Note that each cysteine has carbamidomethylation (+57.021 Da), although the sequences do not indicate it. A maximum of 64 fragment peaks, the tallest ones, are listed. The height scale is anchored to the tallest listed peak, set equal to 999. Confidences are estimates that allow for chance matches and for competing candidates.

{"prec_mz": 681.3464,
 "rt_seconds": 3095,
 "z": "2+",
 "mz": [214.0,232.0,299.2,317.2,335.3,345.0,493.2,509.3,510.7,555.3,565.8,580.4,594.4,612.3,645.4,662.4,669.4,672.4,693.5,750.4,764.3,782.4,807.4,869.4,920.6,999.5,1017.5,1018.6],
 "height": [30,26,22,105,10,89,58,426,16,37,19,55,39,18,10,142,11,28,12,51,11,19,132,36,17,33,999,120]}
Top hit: SSGIPLGGLSGTCR
Confidence: 0.99
Alternatives: nothing close
Calculated monoisotopic mass: 1360.6769 Da | Share of listed intensity explained: 87% | Observed mass: 1360.678 Da | Stretches of unproven order: S1-G3, P5-L6, G11-T12, C13-R14
Fragment ions: y_2 +CR = 335.3; y_4 +GT = 493.2; y_5 +S = 580.4; y_7 +GL = 750.4; y_8 +G = 807.4; y_10 +PL = 1017.5; y_10^2+ = 509.3; b_3 +SSG = 232.0; b_4 +I = 345.0; b_6 +PL = 555.3; b_7 +G = 612.3; b_8 +G = 669.4; b_9 +L = 782.4; b_10 +S = 869.4; b_3-H2O = 214.0; a_4 or y_2-H2O = 317.2; precursor-H2O^2+ = 672.4; y_10 iso1 = 1018.6

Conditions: This one is from Nephila pilipes. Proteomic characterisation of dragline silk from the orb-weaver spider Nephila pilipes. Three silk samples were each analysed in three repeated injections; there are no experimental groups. The digestion used trypsin. The instrument used was LTQ Orbitrap. MS2 resolution: low (0.5 m/z tolerance).